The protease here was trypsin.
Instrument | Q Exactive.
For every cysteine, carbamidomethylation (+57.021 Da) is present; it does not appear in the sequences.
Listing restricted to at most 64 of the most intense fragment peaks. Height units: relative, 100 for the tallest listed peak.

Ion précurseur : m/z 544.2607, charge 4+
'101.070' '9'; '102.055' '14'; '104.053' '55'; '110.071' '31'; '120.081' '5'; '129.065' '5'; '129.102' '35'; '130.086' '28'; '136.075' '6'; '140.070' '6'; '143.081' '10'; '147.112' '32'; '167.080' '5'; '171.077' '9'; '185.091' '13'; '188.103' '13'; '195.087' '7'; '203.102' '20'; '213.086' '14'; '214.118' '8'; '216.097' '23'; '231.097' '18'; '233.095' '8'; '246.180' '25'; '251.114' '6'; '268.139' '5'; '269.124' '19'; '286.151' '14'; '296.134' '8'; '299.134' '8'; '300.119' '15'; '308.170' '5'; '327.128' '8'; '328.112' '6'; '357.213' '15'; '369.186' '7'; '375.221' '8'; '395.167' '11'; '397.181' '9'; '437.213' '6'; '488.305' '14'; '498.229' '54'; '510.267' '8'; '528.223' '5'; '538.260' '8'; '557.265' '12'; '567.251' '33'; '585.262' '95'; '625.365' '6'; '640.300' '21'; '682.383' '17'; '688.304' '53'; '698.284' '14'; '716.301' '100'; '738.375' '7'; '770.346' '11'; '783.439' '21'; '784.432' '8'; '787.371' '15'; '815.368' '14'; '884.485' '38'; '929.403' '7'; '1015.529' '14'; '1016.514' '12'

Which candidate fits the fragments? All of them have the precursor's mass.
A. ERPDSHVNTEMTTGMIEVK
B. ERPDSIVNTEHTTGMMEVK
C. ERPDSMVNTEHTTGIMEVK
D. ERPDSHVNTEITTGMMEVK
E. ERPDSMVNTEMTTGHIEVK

ERPDSMVNTEMTTGHIEVK, candidate E. Matched ions (b and y): 7 for A, 6 for B, 10 for C, 6 for D and 15 for E.

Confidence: very strong, 99%
Fragment matches:
mz,ion
102.055,a1
104.053,immonium M
110.071,immonium H
129.102,y1-H2O
130.086,y1-NH3
147.112,y1
185.091,internal PD-CO
188.103,internal NT-CO
195.087,internal GH
203.102,internal TT
213.086,internal PD
214.118,internal VN
216.097,internal NT
231.097,internal TE
233.095,internal MT
246.180,y2
268.139,b2-H2O
269.124,b2-NH3
286.151,b2
296.134,internal TGH
300.119,internal PDS
308.170,internal GHI
357.213,y3-H2O
369.186,internal RPD
375.221,y3
397.181,internal TTGH
437.213,internal GHIE
488.305,y4
498.229,b4
557.265,a5
567.251,b5-H2O
585.262,b5
625.365,y5
682.383,y6
688.304,a6
698.284,b6-H2O
716.301,b6
783.439,y7
787.371,a7
815.368,b7
884.485,y8
929.403,b8
1015.529,y9